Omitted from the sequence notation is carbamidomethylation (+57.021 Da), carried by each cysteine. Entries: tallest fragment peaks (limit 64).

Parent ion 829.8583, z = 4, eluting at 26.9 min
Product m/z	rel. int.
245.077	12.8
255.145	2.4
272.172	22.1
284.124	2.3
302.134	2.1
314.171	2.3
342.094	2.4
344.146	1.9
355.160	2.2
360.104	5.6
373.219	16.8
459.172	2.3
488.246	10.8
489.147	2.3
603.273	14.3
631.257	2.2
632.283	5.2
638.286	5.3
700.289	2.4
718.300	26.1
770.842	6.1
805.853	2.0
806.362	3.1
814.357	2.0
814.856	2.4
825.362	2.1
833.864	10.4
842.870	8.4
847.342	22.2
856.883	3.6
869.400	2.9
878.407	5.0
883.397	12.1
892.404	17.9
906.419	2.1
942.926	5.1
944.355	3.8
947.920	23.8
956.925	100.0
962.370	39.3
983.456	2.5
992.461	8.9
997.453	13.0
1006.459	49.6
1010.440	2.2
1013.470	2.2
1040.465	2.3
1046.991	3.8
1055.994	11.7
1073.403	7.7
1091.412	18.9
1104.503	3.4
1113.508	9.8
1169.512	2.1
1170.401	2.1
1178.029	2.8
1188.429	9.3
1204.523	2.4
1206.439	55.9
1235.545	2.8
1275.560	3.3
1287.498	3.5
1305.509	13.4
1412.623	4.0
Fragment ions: 272.172 is y2, 373.219 is y3, 488.246 is y4, 603.273 is y5, 718.300 is y6, 847.342 is y7, 962.370 is y8, 1091.412 is y9, 1206.439 is y10, 1305.509 is y11, 302.134 is b3, 631.257 is b6, 1010.440 is b9, 1204.523 is b11, 1275.560 is b12, 638.286 is b12^2+, 1412.623 is b13, 770.842 is b15^2+, 814.357 is b16^2+, 842.870 is b17^2+, 892.404 is b18^2+, 956.925 is b19^2+, 1006.459 is b20^2+, 1055.994 is b21^2+, 1113.508 is b22^2+, 1178.029 is b23^2+, 1235.545 is b24^2+, 255.145 is y2-NH3, 700.289 is y6-H2O, 944.355 is y8-H2O, 1073.403 is y9-H2O, 1188.429 is y10-H2O, 1287.498 is y11-H2O, 284.124 is b3-H2O, 355.160 is b4-H2O, 833.864 is b17-H2O^2+, 883.397 is b18-H2O^2+, 947.920 is b19-H2O^2+, 997.453 is b20-H2O^2+, 1046.991 is b21-H2O^2+, 1104.503 is b22-H2O^2+, 825.362 is precursor-H2O^4+, 245.077 is internal-DE, 314.171 is internal-VVD, 342.094 is internal-DED-H2O, 344.146 is internal-VDE, 360.104 is internal-DED, 459.172 is internal-VDED, 489.147 is internal-DEDE, 814.856 is b16^2+ iso1
Candidate: EATAEEIEHGHAHGASGVEVVDEDEDDDTPR (confidence 99%)
Molecular formula: C134H202N40O59 | Explained intensity: 93% | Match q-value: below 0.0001 | Stretches of unproven order: E1-T3, A4-E6, I7-H9, G10-H11, G14-A15, P30-R31

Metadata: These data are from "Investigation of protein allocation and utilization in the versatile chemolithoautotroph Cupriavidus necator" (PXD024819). The sample was prepared from Cupriavidus necator H16. Sample details: strain: H16 (DSM 428); genome: GCA_000009285.2; material: whole cells; setting: chemostat steady state; medium: minimal medium, ammonium limitation (fructose carbon source); dilution rate: 0.20 per hour. Protease: trypsin. Fragmentation was carried out by HCD, with Q Exactive HF as the instrument.